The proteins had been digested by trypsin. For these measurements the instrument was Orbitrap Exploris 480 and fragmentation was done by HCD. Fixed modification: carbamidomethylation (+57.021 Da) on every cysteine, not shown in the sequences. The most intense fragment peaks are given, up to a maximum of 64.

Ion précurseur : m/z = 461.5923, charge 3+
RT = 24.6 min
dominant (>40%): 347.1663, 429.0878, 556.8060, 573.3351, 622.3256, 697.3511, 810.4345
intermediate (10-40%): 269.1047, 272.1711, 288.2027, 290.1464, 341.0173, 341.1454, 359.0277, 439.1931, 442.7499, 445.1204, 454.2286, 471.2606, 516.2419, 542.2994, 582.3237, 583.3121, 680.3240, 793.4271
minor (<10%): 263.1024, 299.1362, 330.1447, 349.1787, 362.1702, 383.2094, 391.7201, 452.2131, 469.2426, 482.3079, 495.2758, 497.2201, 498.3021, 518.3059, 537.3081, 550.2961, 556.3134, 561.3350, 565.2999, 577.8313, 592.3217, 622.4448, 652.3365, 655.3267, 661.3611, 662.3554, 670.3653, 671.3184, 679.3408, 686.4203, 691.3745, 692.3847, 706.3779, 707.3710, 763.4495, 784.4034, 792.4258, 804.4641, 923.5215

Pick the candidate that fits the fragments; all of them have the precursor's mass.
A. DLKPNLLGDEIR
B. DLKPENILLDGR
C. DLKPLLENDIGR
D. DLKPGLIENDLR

Chosen: B (DLKPENILLDGR).

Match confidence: 98%
Fragment annotation: 347.1663 [y3 +DGR]; 573.3351 [y5 +LL]; 686.4203 [y6 +I]; 577.8313 [y10++]; 583.3121 [b5]; 697.3511 [b6 +N]; 349.1787 [b6++]; 810.4345 [b7 +I]; 923.5215 [b8 +L]; 330.1447 [y3-NH3]; 556.3134 [y5-NH3]; 565.2999 [b5-H2O]; 679.3408 [b6-H2O]; 680.3240 [b6-NH3]; 792.4258 [b7-H2O]; 341.1454 [int. PEN]; 454.2286 [int. PENI]; 469.2426 [int. KPEN]